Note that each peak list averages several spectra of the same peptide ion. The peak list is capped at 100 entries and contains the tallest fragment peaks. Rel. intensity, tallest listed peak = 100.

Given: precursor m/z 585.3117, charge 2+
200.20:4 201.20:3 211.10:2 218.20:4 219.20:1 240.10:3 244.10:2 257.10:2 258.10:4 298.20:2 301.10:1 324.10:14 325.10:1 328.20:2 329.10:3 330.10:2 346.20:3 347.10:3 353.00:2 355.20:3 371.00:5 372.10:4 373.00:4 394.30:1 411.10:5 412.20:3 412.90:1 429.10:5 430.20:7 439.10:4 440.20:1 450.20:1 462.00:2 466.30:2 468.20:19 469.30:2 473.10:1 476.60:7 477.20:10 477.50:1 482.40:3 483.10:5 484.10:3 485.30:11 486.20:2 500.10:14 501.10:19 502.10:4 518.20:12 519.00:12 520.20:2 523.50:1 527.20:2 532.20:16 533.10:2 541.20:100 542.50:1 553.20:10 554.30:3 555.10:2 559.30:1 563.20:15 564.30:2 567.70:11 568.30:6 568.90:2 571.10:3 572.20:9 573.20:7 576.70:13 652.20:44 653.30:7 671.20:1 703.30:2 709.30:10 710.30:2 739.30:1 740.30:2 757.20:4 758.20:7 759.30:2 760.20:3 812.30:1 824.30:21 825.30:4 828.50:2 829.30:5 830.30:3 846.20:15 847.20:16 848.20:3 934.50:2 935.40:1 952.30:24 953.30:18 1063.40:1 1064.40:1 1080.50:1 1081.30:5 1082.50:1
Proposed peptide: IPISGIAGDQQA - very high
Calculated mass: 1168.6088 Da
Explained intensity: 44%
What each peak is: 324.10 -> b3, 329.10 -> y3-NH3, 346.20 -> y3, 411.10 -> b4, 468.20 -> b5, 469.30 -> b5 isotope, 500.10 -> y5-H2O, 501.10 -> y5-NH3, 502.10 -> y5-NH3 isotope, 518.20 -> y5, 553.20 -> a6, 563.20 -> b6-H2O, 564.30 -> b6-H2O isotope, 571.10 -> y6-H2O, 572.20 -> y6-NH3, 652.20 -> b7, 653.30 -> b7 isotope, 709.30 -> b8, 710.30 -> b8 isotope, 824.30 -> b9, 825.30 -> b9 isotope, 829.30 -> y9-NH3, 830.30 -> y9-NH3 isotope, 846.20 -> y9, 952.30 -> b10, 953.30 -> b10 isotope

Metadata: Taxon: Escherichia coli. MS2 fragmentation method: CID. Fragment tolerance: 0.5 m/z.